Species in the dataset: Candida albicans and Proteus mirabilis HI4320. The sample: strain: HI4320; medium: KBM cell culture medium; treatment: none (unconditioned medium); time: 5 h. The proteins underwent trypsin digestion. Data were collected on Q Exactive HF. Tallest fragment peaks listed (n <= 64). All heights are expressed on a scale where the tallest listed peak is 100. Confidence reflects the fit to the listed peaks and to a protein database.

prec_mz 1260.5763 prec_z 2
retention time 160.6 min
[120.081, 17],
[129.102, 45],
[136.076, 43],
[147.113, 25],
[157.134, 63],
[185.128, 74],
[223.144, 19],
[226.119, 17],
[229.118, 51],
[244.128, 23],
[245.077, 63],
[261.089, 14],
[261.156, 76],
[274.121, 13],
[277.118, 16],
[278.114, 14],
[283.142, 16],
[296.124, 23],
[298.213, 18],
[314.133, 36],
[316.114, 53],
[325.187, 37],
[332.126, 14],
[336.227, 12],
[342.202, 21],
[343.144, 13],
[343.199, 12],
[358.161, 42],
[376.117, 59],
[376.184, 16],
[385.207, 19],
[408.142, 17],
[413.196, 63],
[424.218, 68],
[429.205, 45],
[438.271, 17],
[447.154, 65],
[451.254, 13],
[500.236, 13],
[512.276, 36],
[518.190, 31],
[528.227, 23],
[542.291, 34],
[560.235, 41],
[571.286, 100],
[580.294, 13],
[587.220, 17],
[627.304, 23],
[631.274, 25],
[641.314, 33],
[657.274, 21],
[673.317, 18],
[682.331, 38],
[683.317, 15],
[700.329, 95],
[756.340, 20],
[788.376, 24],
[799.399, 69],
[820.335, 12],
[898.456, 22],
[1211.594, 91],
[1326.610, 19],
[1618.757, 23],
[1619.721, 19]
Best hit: ALIDEMASAYEDPSEVVEFYNK
Chance of being right: 99%
PTMs: none
Calculated monoisotopic mass: 2519.1414 Da
Explained intensity: 62%
Source protein: Trigger factor (tig, B4EU52)
Protein positions: 369-390
Taxon: Proteus mirabilis
Identified fragments: y1 = 147.11 | y2 = 261.16 | y3 = 424.22 | y4 = 571.29 | y5 = 700.33 | y6 = 799.40 | y10 = 1211.59 | y11 = 1326.61 | b2 = 185.13 | b3 = 298.21 | b6 = 673.32 | y1-H2O = 129.10 | y2-NH3 = 244.13 | a2 = 157.13 | internal ID = 229.12 | internal DE = 245.08 | internal EM = 261.09 | internal EF = 277.12 | internal YN = 278.11 | internal PSE-H2O = 296.12 | internal PSE = 314.13 | internal EMA = 332.13 | internal LID = 342.20 | internal IDE = 358.16 | internal DEM = 376.12 | internal VEF = 376.18 | internal YED = 408.14 | internal DEMA = 447.15 | internal PSEVVE = 641.31 | imm. F = 120.08 | imm. Y = 136.08